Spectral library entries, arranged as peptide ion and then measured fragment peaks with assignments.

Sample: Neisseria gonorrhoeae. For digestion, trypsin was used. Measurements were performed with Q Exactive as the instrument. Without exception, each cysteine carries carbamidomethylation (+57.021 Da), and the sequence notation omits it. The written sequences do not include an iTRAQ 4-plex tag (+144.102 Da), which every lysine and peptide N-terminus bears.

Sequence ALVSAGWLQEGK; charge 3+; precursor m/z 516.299
110.072   4
120.081   5
130.065   19
131.118   3
132.081   9
136.076   4
145.109   22 tag ion
159.092   65 imm(W)
175.119   4
187.087   8
188.151   11 a1
216.115   4 int(GW-CO)
216.146   25 b1
227.102   6
228.183   5
229.208   45
230.198   4
231.215   47
233.222   62
241.081   4
242.150   4 int(LQ)
244.108   5 int(GW)
258.193   5
291.214   42 y1
301.141   3
301.236   8 a2
329.229   54 b2
348.235   83 y2
362.251   20
397.208   4
400.304   16 a3
421.256   4
428.298   57 b3
459.268   26 y3-H2O
471.231   10
475.335   10
477.279   44 y3
492.295   7
497.320   33 b4-H2O
498.797   4
549.315   15
568.357   22 b5-H2O
569.371   5
570.296   5
586.370   14 b5
587.317   26
588.311   57 y4-NH3
588.418   6
604.308   4
605.336   21 y4
643.388   100 b6
679.370   8
683.378   5
700.411   11 y5-H2O
712.414   4
715.393   5
718.416   10 y5
733.394   5
785.477   9
801.476   19 a7
804.693   6
829.468   8 b7
887.446   4
959.508   3
Est. probability: 0.99

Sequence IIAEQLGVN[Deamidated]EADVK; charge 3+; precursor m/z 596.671
120.081   12
129.102   8 int(GV-CO)
145.109   20 tag ion
157.097   5 int(GV)
166.086   8
187.108   3
217.082   8 int(N[Deamidated]E-CO)
229.208   25
230.198   9 a1
231.215   28
233.222   33
245.077   15 int(N[Deamidated]E)
246.158   4
246.194   3
258.193   21 b1
272.124   5 int(GVN[Deamidated])
291.215   59 y1
297.127   3
316.114   4 int(N[Deamidated]EA)
347.205   4
371.277   29 b2
390.283   84 y2
414.318   3 a3
416.226   4
431.143   3 int(N[Deamidated]EAD)
442.315   46 b3
479.242   3
499.264   7
505.311   29 y3
507.238   4
543.364   7 a4
570.365   3
571.358   64 b4
574.294   4
576.348   28 y4
588.384   25
590.273   4
608.281   4
621.283   4
647.292   7
662.364   5
665.305   31
671.420   11 a5
681.408   4 b5-H2O
682.401   4
687.379   7 y5-H2O
699.415   100 b5
705.390   16 y5
736.379   7
742.939   3
764.374   17
777.551   3
802.409   4 y6-H2O
812.501   15 b6
820.416   38 y6
852.497   6 b7-NH3
869.521   25 b7
875.427   4
893.414   8
894.420   20
919.480   5 y7
976.509   12 y8
1048.522   4
1190.610   10
Est. probability: 0.99

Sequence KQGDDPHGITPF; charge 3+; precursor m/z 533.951
110.072   10 imm(H)
120.081   1 imm(F)
145.109   3 tag ion
166.061   1
171.113   1 int(GI)
195.088   2 int(HG)
195.160   1
199.108   1 int(TP)
207.124   5 int(PH-CO)
223.083   1
229.208   7
231.215   7
233.222   8
235.119   13 int(PH)
263.139   19 y2
290.161   2
291.214   3
292.141   6 int(PHG)
364.186   1 y3
377.229   1
391.209   2
401.193   2
405.220   1
416.223   2
417.305   1 b1
461.319   2
488.263   2
524.774   1 b7-H2O++
573.311   2
602.391   1 b3
619.417   3
645.432   1
688.339   5
716.424   1
717.415   24 b4
742.717   1
760.463   1
794.489   2
814.432   8 b5-H2O
815.422   1 b5-NH3
830.436   8
832.441   100 b5
905.530   1
922.558   1
927.491   1
929.490   12 b6
1038.559   16 a7
1066.553   8 b7
1066.667   2
1123.574   19 b8
1208.668   1
1319.694   2 b10-H2O
Est. probability: 0.99

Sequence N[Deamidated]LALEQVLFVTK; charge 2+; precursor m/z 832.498
110.072   7
120.081   11 imm(F)
136.076   7
145.109   30 tag ion
163.120   14
175.119   8
185.129   6 int(LA)
188.152   20
227.214   54
228.135   6 int(QV)
228.184   6
231.215   64
233.222   70
258.108   8 int(EQ)
260.136   54 b1
291.215   70 y1
345.226   7 a2
371.189   7
373.221   54 b2
378.247   12
384.140   6
392.263   81 y2
416.265   12 a3
444.258   97 b3
470.265   7 int(LEQV)
491.332   45 y3
523.265   7
529.349   15 a4
557.343   44 b4
637.302   14
638.400   50 y4
658.385   7
686.386   46 b5
694.329   14
702.410   8
743.199   10
751.485   43 y5
786.452   9 a6
795.379   9
814.445   76 b6
823.368   57
850.556   18 y6
858.489   6
913.513   55 b7
922.441   39
936.537   8
961.579   7 y7-NH3
978.615   19 y7
1026.597   27 b8
1053.482   7
1107.657   28 y8
1173.667   12 b9
1202.696   32
1220.740   16 y9
1238.562   32
1291.772   12 y10
1404.876   10
1473.841   17
1473.861   12
1519.883   27
1521.853   7
1586.921   13
1663.995   100 parent
1787.007   20
Est. probability: 0.99

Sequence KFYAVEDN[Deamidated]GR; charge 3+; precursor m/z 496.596
110.069   8
120.081   6 imm(F)
136.076   13 imm(Y)
145.109   15 tag ion
158.092   8 y1-NH3
175.119   9 y1
215.114   6 y2-NH3
227.214   32
228.183   9
231.215   39
232.140   63 y2
233.222   42
235.119   7
256.130   3
282.198   4
291.215   17
301.162   5
301.200   8
302.196   3
329.155   3 y3-H2O
330.141   7 y3-NH3
330.190   12
347.167   28 y3
348.237   4
349.724   5
363.729   5
374.252   6
389.311   29 a1
392.263   30
401.263   5
402.246   4
403.255   3
417.307   24 b1
429.253   13
457.331   3
462.195   11 y4
511.313   10
529.322   16
536.381   28 a2
542.343   6
548.845   5
555.340   3
564.378   21 b2
573.228   4 y5-H2O
591.237   18 y5
613.393   5
626.376   13
690.304   11 y6
699.442   100 a3
727.437   57 b3
741.469   5
742.850   3
761.340   12 y7
770.483   13 a4
798.475   44 b4
869.545   7 a5
885.581   29
897.542   5 b5
1039.645   6
1112.693   5
1122.695   9
1140.698   8
1487.779   7 parent
2225.962   7
Est. probability: 0.99